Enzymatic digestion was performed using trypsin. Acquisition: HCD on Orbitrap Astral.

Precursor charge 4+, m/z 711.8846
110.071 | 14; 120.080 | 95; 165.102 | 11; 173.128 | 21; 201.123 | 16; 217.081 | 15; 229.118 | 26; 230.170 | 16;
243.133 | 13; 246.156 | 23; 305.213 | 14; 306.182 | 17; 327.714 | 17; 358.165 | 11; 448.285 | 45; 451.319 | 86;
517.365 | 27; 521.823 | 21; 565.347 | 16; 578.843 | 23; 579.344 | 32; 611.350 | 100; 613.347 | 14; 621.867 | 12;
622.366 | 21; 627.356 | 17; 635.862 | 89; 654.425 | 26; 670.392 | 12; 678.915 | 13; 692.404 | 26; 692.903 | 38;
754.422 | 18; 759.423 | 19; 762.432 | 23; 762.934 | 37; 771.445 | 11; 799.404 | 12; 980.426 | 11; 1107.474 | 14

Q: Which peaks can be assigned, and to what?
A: 110.071 = immonium H, 120.080 = immonium F, 173.128 = internal SI-CO, 201.123 = internal SI, 217.081 = internal TD, 305.213 = whole tag, 306.182 = y2++, 327.714 = b3++, 448.285 = b5++, 451.319 = y1, 517.365 = b2, 521.823 = b6++, 578.843 = b7++, 579.344 = b7++ isotope, 611.350 = y2, 627.356 = b8-NH3++, 635.862 = b8++, 654.425 = b3, 692.404 = b9++, 692.903 = b9++ isotope, 762.432 = b11-H2O++, 762.934 = b11-NH3++, 771.445 = b11++

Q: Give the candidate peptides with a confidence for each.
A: [TMTpro]-VIHLQFNNIASITDDTFC[Carbamidomethyl]K[TMTpro]
Certainty: almost certain, 99%

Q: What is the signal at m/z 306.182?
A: The peak at m/z 306.182 is assigned to y2++, which represents the last 2 residues (CK), charge 2+.

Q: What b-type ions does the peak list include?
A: b2, b3, b5, b6, b7, b8, b9 and b11.

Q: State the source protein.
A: Mimecan (OGN, P20774), residues 238 to 256.